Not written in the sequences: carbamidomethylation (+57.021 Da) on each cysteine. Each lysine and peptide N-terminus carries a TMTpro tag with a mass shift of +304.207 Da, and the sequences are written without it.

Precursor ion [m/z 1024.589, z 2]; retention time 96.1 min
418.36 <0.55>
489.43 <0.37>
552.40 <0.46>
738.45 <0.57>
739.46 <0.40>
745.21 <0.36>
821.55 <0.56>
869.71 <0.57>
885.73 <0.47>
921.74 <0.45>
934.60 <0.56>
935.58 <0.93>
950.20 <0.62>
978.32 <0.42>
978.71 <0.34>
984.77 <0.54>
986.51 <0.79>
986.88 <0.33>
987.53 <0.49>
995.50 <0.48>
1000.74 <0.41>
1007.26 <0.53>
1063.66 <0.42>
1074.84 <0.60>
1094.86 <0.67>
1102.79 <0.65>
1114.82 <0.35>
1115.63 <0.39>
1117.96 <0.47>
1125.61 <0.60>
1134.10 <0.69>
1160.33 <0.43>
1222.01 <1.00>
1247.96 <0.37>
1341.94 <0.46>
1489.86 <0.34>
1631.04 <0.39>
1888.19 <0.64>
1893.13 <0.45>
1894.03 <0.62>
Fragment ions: y6 (986.51), y4 (738.45), b6 (934.60), b5 (821.55), b1 (418.36), y5 (885.73), y2 (552.40), y9 (1341.94), y12 (1631.04), b2 (489.43), y10^2 (745.21), y7 (1114.82)
Candidate sequences:
1. IAAFNIQTFGETK (firm, 99%)
Chemical formula: C82[13C]14H152N18[15N]4O26
Calculated mass: 2047.1599 Da
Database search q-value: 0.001
Order taken from the database: G10-E11, T12-K13

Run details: Taxonomy: Macaca mulatta. Experimental condition: run type: fraction series; material: seminal fluid; mixed conditions: pre-THC, moderate THC, heavy THC and post-discontinuation samples plus pooled reference. The protease used was trypsin. The data come from Orbitrap Fusion. Fragment masses are of low resolution, good to about 0.5 m/z.